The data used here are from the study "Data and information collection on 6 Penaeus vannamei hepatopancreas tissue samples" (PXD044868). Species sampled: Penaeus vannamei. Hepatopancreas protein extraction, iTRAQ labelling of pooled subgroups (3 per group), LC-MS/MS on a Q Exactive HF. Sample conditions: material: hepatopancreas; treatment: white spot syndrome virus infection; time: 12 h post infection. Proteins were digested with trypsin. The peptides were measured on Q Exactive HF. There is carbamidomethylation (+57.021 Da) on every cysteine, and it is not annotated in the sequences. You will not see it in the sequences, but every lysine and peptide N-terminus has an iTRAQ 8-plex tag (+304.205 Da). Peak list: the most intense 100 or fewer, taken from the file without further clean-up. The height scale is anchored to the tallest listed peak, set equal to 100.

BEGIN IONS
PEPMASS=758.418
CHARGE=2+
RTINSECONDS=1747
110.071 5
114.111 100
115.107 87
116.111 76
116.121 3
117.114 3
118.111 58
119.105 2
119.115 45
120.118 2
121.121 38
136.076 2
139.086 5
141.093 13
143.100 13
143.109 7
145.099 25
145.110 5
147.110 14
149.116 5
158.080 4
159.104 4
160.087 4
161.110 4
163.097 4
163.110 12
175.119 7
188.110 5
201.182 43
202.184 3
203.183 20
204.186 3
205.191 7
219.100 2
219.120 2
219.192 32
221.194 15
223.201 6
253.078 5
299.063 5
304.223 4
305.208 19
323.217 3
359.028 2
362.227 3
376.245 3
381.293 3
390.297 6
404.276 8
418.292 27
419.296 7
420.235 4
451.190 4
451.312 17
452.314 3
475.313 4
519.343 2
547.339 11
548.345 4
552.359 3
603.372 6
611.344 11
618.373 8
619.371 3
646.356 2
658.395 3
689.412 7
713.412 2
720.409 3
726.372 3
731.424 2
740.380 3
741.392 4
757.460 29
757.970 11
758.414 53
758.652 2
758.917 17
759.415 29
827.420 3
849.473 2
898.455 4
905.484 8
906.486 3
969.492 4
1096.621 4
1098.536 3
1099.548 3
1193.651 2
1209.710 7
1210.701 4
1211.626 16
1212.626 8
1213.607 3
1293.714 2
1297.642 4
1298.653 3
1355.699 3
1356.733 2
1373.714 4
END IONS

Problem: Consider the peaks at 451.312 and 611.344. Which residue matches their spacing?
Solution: The separation is 160.032, consistent with cysteine (C) with carbamidomethylation at residue mass 160.031.

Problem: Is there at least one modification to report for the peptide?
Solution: No, none.

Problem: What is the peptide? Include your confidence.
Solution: LEAATDCK, probability 99%

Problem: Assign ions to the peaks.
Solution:
- 451.312: y1+
- 611.344: y2+
- 726.372: y3+
- 827.420: y4+
- 898.455: y5+
- 969.492: y6+
- 1098.536: y7+
- 418.292: b1+
- 547.339: b2+
- 618.373: b3+
- 689.412: b4+
- 905.484: b6+
- 390.297: a1+
- 519.343: a2+
- 758.414: prec++
- 114.111: reporter
- 115.107: reporter
- 116.111: reporter
- 116.121: reporter
- 117.114: reporter
- 118.111: reporter
- 119.105: reporter
- 119.115: reporter
- 120.118: reporter
- 121.121: reporter
- 419.296: b1+ isotope
- 452.314: y1+ isotope
- 548.345: b2+ isotope
- 619.371: b3+ isotope
- 758.917: prec++ isotope
- 759.415: prec++ 2nd isotope
- 906.486: b6+ isotope
- 1099.548: y7+ isotope

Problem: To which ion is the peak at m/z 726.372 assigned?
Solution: That's y3+ at m/z 726.372, in other words the last 3 residues (DCK), charge 1+.

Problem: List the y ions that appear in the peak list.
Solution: y1, y2, y3, y4, y5, y6 and y7.

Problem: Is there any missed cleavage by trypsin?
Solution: None.

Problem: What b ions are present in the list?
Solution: b1, b2, b3, b4 and b6.